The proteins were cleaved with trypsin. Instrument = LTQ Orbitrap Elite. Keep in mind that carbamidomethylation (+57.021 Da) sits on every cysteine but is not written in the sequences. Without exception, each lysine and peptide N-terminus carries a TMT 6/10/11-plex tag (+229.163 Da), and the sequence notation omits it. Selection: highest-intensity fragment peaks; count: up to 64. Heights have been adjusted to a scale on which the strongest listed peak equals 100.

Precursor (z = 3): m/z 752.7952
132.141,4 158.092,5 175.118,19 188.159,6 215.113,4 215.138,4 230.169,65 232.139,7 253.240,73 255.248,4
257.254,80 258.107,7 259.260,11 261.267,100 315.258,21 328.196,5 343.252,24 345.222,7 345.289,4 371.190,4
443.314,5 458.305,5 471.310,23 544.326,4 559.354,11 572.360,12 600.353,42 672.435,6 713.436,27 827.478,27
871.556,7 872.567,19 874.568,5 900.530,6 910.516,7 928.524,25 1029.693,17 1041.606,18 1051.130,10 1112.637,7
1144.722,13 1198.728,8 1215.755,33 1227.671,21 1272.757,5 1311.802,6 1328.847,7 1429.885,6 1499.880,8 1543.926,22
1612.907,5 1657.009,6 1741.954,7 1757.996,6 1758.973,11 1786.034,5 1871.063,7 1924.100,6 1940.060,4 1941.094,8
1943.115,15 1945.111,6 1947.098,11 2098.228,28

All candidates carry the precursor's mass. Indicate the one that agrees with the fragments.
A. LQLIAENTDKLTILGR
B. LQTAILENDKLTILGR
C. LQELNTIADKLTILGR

Answer: C
Matching the b and y ions to the spectrum gives 13 for A, 14 for B and 22 for C.

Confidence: 0.99
Interpreted peaks: 175.118 y1; 232.139 y2; 345.222 y3; 458.305 y4; 559.354 y5; 672.435 y6; 1029.693 y7; 1144.722 y8; 1215.755 y9; 1328.847 y10; 1429.885 y11; 1543.926 y12; 1657.009 y13; 343.252 b1; 471.310 b2; 600.353 b3; 713.436 b4; 827.478 b5; 928.524 b6; 1041.606 b7; 1112.637 b8; 1227.671 b9; 158.092 y1-NH3; 215.113 y2-NH3; 328.196 y3-NH3; 1198.728 y9-NH3; 1311.802 y10-NH3; 910.516 b6-H2O; 315.258 a1; 443.314 a2; 572.360 a3; 900.530 a6; 215.138 int. TI; 258.107 int. QE; 371.190 int. QEL; 544.326 int. ADK; 230.169 tag ion